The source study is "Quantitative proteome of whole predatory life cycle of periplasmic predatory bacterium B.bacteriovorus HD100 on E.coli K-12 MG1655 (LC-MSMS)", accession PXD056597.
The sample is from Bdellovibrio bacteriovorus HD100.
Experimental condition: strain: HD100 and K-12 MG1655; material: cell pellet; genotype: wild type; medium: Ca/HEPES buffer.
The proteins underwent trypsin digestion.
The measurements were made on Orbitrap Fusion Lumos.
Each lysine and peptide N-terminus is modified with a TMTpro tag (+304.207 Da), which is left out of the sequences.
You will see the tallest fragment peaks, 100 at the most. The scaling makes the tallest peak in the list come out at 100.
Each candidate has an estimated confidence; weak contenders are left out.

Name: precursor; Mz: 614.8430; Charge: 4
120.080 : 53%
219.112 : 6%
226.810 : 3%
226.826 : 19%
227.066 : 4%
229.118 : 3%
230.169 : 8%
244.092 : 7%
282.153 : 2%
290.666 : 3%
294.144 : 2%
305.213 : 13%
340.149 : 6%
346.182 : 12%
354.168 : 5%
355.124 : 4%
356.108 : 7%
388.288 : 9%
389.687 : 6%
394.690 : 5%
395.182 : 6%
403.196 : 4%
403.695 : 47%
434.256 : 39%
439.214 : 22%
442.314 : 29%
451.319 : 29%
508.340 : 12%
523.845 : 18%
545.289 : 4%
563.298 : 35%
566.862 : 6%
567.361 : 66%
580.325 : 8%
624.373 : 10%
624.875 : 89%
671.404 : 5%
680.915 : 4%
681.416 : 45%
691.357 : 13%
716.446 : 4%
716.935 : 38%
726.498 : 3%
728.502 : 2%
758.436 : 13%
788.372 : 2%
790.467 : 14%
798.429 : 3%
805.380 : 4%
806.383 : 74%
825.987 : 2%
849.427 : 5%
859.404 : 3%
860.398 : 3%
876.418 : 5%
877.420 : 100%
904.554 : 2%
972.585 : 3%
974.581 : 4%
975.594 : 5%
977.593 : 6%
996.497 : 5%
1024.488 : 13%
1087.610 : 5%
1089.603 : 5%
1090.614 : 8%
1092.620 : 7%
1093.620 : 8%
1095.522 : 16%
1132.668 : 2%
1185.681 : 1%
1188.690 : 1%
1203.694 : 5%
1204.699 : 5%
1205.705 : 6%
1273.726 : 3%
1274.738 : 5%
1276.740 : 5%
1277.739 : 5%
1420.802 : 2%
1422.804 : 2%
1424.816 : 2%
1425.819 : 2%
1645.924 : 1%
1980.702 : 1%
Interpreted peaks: y1 451.32 | y2^2 442.31 | y3^2 523.85 | y4^2 567.36 | y5^2 624.88 | y6^2 681.42 | y7^2 716.94 | y8^2 790.47 | y9^2 825.99 | b1 434.26 | b2 563.30 | b3 691.36 | b4 806.38 | b5 877.42 | b6 1024.49 | b7 1095.52 | b2-H2O 545.29 | b4-H2O 788.37 | b5-H2O 859.40 | b5-NH3 860.40 | a5 849.43 | a6 996.50 | AF internal 219.11 | ID internal 229.12 | QD internal 244.09 | DSYK internal 798.43 | immonium F 120.08 | intact tag 305.21
Interpretation: EEQDAFAIDSYKK
Assignment confidence: secure, 99%
PTMs: only the fixed ones; Elemental formula: C92[13C]21H177N19[15N]6O34; Monoisotopic mass: 2455.3416 Da; Error: +0.5 ppm; Explained intensity: 67%; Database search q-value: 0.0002; Protein match: Probable acetyl-CoA acetyltransferase (Bd2095, Q6MLB9); Residues: 173-185; Measured neutral mass: 2455.343 Da; Order taken from the database: none